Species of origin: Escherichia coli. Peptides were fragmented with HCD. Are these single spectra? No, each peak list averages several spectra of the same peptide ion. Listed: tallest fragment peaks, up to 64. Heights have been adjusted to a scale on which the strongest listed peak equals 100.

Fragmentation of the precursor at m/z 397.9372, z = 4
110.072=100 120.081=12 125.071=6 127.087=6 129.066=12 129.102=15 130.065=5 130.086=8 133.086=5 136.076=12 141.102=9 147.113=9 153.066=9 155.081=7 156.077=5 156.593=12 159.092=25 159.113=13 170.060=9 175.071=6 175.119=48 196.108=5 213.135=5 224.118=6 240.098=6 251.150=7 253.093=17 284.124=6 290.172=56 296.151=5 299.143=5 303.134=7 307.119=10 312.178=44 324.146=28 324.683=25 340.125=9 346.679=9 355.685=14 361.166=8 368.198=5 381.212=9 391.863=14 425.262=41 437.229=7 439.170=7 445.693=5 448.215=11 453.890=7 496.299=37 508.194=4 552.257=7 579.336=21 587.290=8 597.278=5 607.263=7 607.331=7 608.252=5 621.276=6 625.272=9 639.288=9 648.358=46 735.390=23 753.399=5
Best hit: LWHDSVSST[Phospho]ALHR
Match confidence: low
Other candidates: LWHDSVS[Phospho]STALHR (very low); LWHDSVSS[Phospho]TALHR (very low)
Localization is not certain.
Ions assigned, assuming the first:
110.072 H immonium
156.593 y2^2
159.092 W immonium
175.071 internal SS
175.119 y1
213.135 y3^2
251.150 internal LH
253.093 internal HD
290.172 y5-H3PO4^2
296.151 internal WH-CO
312.178 y2
324.146 internal WH
340.125 internal HDS
361.166 internal SVSS
425.262 y3
437.229 b3
439.170 internal WHD
496.299 y4
552.257 b4
579.336 y5-H3PO4
621.276 b5-H2O
639.288 b5
753.399 y7-H3PO4